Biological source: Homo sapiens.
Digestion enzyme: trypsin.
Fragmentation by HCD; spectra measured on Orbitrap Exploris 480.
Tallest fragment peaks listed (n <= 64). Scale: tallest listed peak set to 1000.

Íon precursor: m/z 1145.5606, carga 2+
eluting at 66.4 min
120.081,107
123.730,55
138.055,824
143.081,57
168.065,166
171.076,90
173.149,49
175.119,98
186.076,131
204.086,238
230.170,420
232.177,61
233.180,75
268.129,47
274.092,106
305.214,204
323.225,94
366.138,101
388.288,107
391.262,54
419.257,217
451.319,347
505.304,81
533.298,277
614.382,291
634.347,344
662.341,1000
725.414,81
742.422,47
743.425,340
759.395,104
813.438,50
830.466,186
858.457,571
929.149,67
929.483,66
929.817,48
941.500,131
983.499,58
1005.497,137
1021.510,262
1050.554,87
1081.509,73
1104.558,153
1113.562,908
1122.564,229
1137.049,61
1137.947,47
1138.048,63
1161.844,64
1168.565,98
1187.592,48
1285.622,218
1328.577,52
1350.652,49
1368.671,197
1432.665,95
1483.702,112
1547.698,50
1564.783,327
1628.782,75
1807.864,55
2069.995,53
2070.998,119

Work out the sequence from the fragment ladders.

For the precursor at m/z 1145.5606 in charge state 2+, the neutral mass is 2289.107 Da.

From the C-terminus, the y series, with water plus one proton (19.018) as its origin:
y1 451.319: +432.301 = K(+304.21)
y2 614.382: +163.063 = Y
y3 743.425: +129.043 = E
y5 1021.510: +278.085 = a gap consistent with D + Y, or M + M(+15.99)
y6 1122.564: +101.054 = T
y7 1285.622: +163.058 = Y
y? 1628.782: +343.160 = a gap, not read here
Taking the last y ion from MH+ leaves 661.33 = a gap, not read here

The b series goes from the N-terminus, and its starting value is a proton (1.007):
b1 419.257: +418.250 = N with the terminal +304.21
b2 533.298: +114.041 = N
b3 662.341: +129.043 = E
b4 759.395: +97.054 = P
b5 858.457: +99.062 = V
b6 1005.497: +147.040 = M(+15.99)
b7 1168.565: +163.068 = Y
b9 1432.665: +264.100 = a gap consistent with T + Y
b10 1547.698: +115.033 = D
Remaining mass between the last b ion and MH+ - H2O: 724.41 = a gap, not read here

The complement of y 1021.510 lies 163.05 from b 1432.665: Y

Match = (tmtpro)-NNEPVM(ox)YTYDEYK(tmtpro), mass (calc.) = 2289.112 Da.

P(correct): 0.99
Annotation: 451.32 y1 +K(tmtpro), 614.38 y2 +Y, 743.43 y3 +E, 1021.51 y5 +YD, 1122.56 y6 +T, 1285.62 y7 +Y, 1628.78 y10 +PVM(ox), 419.26 b1 +(tmtpro)-N, 533.30 b2 +N, 662.34 b3 +E, 759.40 b4 +P, 858.46 b5 +V, 1005.50 b6 +M(ox), 1168.57 b7 +Y, 1432.67 b9 +TY, 1547.70 b10 +D, 725.41 y3-H2O, 1104.56 y6-H2O, 1368.67 y8-CH4SO, 1564.78 y10-CH4SO, 1807.86 y12-CH4SO, 941.50 b6-CH4SO, 1483.70 b10-CH4SO, 391.26 a1, 505.30 a2, 634.35 a3, 830.47 a5, 1113.56 prec-CH4SO 2+, 1137.05 prec-NH3 2+, 305.21 whole tag